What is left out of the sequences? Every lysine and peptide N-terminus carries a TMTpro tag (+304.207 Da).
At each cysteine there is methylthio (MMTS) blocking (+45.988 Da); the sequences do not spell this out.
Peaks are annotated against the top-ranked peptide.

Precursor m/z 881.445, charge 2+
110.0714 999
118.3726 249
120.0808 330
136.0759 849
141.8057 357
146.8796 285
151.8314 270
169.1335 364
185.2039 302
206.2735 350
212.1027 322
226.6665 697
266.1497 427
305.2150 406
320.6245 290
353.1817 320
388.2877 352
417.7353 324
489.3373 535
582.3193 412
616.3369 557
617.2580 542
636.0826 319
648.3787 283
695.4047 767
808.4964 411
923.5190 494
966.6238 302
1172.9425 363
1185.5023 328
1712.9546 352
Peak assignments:
136.08: imm(Y)
305.22: cleaved tag
582.32: b2
695.40: b3
808.50: b4
923.52: b5
Possible peptides:
1) NYILDQTNVYGSA (low)
Neutral mass: 1760.875 Da

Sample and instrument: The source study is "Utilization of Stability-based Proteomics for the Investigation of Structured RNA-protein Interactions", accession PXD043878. Derived from Homo sapiens. Proteolysis: trypsin. Setup: Orbitrap Exploris 480, HCD.